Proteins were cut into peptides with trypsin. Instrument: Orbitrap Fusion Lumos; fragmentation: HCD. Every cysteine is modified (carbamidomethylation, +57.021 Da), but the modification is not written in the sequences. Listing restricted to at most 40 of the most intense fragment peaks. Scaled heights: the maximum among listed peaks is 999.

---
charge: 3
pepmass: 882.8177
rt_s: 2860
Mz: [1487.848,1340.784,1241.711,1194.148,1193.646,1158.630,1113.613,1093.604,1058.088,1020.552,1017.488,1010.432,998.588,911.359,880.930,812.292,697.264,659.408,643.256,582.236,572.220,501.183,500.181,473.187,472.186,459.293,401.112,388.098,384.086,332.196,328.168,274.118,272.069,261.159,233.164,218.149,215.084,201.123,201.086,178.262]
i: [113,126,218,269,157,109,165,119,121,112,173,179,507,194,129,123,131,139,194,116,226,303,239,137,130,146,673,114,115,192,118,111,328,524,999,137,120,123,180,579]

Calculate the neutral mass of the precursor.
2645.431 Da, where the mass equals 3 times (m/z − 1.00728).

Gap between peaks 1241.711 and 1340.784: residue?
The match is valine (V): gap 99.073, residue mass 99.068.

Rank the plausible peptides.
  FLAEASLVEQAFVKDPEITVGALAK: 99%

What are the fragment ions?
a2 at 233.16, b2 at 261.16, y10 at 998.59, y23(2+) M+1 at 1194.15, y12 at 1241.71, b3 at 332.20, int. AE at 201.09, y11 at 1113.61, y23(2+) at 1193.65, y5 at 459.29, y7 at 659.41, y2 at 218.15, y13 at 1340.78, y2-NH3 at 201.12, y20(2+) at 1058.09, y21(2+) at 1093.60, y14 at 1487.85

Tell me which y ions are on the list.
y2, y5, y7, y10, y11, y12, y13, y14, y20, y21 and y23.